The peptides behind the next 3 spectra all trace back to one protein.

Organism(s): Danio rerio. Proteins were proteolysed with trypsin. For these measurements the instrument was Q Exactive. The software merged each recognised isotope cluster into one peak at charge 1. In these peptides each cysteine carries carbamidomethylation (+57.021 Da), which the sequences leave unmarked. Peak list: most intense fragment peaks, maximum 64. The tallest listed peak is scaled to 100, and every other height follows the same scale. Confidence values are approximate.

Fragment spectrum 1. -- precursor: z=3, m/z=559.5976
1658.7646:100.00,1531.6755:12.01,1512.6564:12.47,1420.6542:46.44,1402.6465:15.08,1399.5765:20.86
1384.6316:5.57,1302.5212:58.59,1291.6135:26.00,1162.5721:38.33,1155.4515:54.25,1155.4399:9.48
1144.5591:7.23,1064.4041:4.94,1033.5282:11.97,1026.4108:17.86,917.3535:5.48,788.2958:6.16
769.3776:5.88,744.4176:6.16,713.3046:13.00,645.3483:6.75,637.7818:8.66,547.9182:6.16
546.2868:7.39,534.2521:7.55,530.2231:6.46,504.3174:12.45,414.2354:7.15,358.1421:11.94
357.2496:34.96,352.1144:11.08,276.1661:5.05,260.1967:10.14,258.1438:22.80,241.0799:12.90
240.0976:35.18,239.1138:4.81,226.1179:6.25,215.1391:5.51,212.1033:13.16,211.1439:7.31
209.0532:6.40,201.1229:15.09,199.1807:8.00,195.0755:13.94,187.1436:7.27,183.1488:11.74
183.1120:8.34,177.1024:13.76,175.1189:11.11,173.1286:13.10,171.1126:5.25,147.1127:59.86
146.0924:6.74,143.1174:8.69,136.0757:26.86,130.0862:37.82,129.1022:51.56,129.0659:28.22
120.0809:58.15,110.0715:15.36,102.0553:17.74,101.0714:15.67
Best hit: QQEEEREDEFPLK
Confidence: 99%
Assigned peaks:
ion	m/z
y1	147.1127
y2	260.1967
y3	357.2496
y4	504.3174
y8	1033.5282
y9	1162.5721
y10	1291.6135
y11	1420.6542
y1-H2O	129.1022
y1-NH3	130.0862
y9-H2O	1144.5591
y11-H2O	1402.6465
y12-NH3	1531.6755
b2-H2O	239.1138
b2-NH3	240.0976
b8-H2O	1026.4108
b9-H2O	1155.4515
b10-H2O	1302.5212
b11-H2O	1399.5765
b12-H2O	1512.6564
a1	101.0714
internal PL-CO	183.1488
internal PL	211.1439
internal ERED	530.2231
Imm-E	102.0553
Imm-F	120.0809

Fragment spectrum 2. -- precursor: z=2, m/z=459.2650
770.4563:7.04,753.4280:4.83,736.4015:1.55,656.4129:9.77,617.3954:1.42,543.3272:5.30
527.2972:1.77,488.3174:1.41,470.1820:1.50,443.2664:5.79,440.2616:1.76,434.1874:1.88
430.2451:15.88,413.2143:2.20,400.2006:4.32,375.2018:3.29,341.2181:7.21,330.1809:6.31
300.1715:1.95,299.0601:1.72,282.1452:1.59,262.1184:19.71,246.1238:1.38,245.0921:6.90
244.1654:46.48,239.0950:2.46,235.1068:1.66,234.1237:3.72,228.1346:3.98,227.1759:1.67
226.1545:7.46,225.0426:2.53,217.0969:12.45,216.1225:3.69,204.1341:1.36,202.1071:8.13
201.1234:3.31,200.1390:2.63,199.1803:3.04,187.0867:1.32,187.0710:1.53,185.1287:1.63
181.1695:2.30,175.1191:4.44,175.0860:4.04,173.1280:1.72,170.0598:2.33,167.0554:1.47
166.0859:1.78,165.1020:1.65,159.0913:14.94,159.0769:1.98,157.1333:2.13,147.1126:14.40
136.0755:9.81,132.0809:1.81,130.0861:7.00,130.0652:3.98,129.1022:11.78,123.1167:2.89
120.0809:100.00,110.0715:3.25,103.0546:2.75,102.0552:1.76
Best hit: FNLLWPK
Confidence: 99%
Assigned peaks:
ion	m/z
y1	147.1126
y2	244.1654
y3	430.2451
y4	543.3272
y5	656.4129
y6	770.4563
b2	262.1184
b3	375.2018
y1-H2O	129.1022
y1-NH3	130.0861
y2-H2O	226.1545
y3-NH3	413.2143
y6-NH3	753.4280
b2-NH3	245.0921
a2	234.1237
internal LL-CO	199.1803
internal NL-CO	200.1390
internal LL	227.1759
internal NL	228.1346
internal LW	300.1715
internal NLL	341.2181
internal NLLW	527.2972
Imm-F	120.0809
Imm-W	159.0913

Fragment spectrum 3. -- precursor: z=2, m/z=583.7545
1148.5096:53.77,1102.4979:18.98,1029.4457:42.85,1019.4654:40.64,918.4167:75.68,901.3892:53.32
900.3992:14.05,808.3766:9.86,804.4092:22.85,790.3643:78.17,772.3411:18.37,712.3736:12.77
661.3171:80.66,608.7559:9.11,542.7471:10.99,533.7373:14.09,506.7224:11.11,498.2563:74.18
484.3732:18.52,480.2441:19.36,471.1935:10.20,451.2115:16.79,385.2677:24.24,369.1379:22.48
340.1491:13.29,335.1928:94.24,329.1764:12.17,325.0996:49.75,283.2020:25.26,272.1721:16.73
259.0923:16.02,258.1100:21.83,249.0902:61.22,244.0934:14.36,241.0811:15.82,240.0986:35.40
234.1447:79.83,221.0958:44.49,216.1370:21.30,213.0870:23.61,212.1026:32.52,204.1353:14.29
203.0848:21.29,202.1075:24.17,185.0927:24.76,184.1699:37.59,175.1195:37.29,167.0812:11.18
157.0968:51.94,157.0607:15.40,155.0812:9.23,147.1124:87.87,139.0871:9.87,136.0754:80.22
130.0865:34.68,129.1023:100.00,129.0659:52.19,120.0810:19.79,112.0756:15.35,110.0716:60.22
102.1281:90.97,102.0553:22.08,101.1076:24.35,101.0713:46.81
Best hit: M(+15.99)TQEYYTSK
Confidence: 99%
Assigned peaks:
ion	m/z
y1	147.1124
y2	234.1447
y3	335.1928
y4	498.2563
y5	661.3171
y6	790.3643
y7	918.4167
y8	1019.4654
b2	249.0902
y1-H2O	129.1023
y1-NH3	130.0865
y2-H2O	216.1370
y4-H2O	480.2441
y6-H2O	772.3411
y7-H2O	900.3992
y7-NH3	901.3892
b2-CH4SO	185.0927
a2	221.0958
internal QE-H2O	240.0986
internal QE	258.1100
Imm-Q	101.0713
Imm-K	101.1076
Imm-E	102.0553
Imm-Y	136.0754

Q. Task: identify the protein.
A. Inositol polyphosphate 5-phosphatase Ka isoform X1 (inpp5ka, A0A8M3AHJ9).

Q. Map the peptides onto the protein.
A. FNLLWPK (284-290), QQEEEREDEFPLK (372-384), MTQEYYTSK (385-393).

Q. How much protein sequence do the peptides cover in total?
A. 5% coverage, from 29 of 546 residues.